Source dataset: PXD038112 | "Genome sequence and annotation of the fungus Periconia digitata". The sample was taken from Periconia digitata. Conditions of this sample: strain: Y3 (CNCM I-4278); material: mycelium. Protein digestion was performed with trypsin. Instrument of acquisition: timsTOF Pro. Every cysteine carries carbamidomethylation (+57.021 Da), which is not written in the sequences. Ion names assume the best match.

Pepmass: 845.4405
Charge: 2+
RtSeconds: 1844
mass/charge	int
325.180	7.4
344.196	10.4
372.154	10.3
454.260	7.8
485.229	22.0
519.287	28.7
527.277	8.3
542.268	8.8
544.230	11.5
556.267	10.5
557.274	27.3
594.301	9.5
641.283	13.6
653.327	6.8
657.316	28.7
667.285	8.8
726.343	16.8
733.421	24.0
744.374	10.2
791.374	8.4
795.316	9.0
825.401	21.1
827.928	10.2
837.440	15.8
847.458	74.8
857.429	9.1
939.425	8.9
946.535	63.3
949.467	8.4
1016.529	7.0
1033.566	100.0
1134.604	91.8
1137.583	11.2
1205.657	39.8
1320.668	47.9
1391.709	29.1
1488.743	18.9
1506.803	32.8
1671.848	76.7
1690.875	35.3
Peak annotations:
1033.566 → y10
1134.604 → y11
847.458 → y8
946.535 → y9
1320.668 → y13
1205.657 → y12
1391.709 → y14
519.287 → y5
657.316 → b7
733.421 → y7
485.229 → b5
825.401 → b9-H2O
1488.743 → y15-NH3
726.343 → b8-H2O
556.267 → b6
744.374 → y15-H2O(2+)
1016.529 → y10-NH3
Possible peptides: {"AINADATSVNTIFAGPK": "99%"}
Calculated monoisotopic mass: 1688.8733 Da
Mass error: -4.1 ppm
Explained intensity: 64%
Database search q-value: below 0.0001
Protein match: Phosphatidate phosphatase APP1 catalytic domain-containing protein (PDIGIT_LOCUS9676, A0A9W4XM13)
Residues: 203-219
Precursor neutral mass: 1688.866 Da